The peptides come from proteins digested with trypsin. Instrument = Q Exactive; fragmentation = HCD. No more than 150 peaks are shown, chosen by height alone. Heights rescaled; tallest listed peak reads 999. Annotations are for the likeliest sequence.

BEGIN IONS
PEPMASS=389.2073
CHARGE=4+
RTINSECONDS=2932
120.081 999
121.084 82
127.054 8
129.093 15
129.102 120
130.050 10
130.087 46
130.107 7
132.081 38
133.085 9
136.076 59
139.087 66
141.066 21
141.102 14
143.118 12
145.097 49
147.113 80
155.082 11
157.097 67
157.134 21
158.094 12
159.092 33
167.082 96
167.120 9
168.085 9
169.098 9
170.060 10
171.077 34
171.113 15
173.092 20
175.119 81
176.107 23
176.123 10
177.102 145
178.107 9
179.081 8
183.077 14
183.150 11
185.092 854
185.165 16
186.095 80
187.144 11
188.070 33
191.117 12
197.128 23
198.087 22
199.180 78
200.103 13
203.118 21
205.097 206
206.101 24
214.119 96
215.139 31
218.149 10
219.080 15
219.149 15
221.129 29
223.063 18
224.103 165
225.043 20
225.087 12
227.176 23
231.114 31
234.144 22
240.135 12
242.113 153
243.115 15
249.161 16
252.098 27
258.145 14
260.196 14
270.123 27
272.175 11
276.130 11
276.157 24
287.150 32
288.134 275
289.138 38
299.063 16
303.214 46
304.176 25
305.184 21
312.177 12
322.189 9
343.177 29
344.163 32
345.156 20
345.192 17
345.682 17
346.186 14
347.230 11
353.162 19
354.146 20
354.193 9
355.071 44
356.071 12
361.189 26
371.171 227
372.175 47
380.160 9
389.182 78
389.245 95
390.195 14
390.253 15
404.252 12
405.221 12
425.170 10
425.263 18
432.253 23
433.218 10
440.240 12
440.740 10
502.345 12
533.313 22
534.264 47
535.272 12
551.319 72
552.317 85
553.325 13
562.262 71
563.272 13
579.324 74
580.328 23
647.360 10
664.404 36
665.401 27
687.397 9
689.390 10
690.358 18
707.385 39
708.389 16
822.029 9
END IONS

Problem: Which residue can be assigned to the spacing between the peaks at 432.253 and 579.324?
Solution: Taking the difference yields 147.071, in agreement with phenylalanine (F), residue mass 147.068.

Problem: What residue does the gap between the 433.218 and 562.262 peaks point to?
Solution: The residue mass of glutamate (E) is 129.043, which matches the gap of 129.044.

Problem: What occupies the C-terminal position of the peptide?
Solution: Residue: arginine (R).

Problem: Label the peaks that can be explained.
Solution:
y1 +R	175.119
y2 +K	303.214
y3 +E	432.253
y4 +F	579.324
y5 +Q	707.385
y5++	354.193
y7++ +TA	440.240
b2 +FR	304.176
b3 +E	433.218
b4 +E	562.262
b11++	690.358
y1-NH3	158.094
y5-H2O++	345.192
y5-NH3++	345.682
b2-NH3	287.150
a3	405.221
a4	534.264
int. EEL	372.175
immonium F	120.081
immonium F isotope	121.084
y1 isotope	176.123
y5-NH3++ isotope	346.186
y7++ isotope	440.740
a4 isotope	535.272
y4 isotope	580.328
y5 isotope	708.389

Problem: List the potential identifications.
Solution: FREELTAQFEKR, probability 99%

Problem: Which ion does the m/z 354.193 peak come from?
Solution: The ion y5++ accounts for m/z 354.193: the last 5 residues (QFEKR), charge 2+.

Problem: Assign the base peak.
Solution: The signal at m/z 120.081 corresponds to immonium F, namely the immonium ion of phenylalanine.

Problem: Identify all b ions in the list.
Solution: b2, b3, b4 and b11.